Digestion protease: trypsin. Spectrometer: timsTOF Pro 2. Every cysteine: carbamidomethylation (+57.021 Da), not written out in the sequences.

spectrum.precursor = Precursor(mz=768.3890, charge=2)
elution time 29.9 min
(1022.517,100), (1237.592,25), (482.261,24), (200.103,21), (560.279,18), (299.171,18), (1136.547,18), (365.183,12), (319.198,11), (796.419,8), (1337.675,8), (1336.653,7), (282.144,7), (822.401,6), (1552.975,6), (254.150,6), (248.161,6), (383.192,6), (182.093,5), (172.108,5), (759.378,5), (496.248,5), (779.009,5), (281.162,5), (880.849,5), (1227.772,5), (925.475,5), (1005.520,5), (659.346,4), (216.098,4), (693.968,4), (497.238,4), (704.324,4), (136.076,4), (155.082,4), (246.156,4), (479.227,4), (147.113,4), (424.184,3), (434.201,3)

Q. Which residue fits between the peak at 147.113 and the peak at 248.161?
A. Measured gap 101.048 versus residue mass 101.048: a match to threonine (T).

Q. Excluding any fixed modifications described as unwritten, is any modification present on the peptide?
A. No, none.

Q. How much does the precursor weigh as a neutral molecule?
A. Computed: 1534.763 Da. Method: (m/z − 1.00728) × 2.

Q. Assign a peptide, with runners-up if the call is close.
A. QAVTNPENTVYATK [99%]

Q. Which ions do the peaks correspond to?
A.
147.11	y(1)
248.16	y(2)
319.20	y(3)
482.26	y(4)
796.42	y(7)
1022.52	y(9)
200.10	b(2)
299.17	b(3)
182.09	b(2)-H2O
281.16	b(3)-H2O
282.14	b(3)-NH3
383.19	b(4)-NH3
496.25	b(5)-H2O
497.24	b(5)-NH3
172.11	a(2)
759.38	prec-H2O²⁺
216.10	int. TN
704.32	int. PENTVY
136.08	imm Y

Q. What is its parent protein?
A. Uncharacterized protein (GSPATT00026329001, A0EFB5), residues 83 to 96 (shared; other genes: 4).

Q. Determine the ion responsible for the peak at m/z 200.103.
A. The ion at m/z 200.103 is b(2), corresponding to the first 2 residues (QA), charge 1+.

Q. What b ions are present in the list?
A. b2 and b3.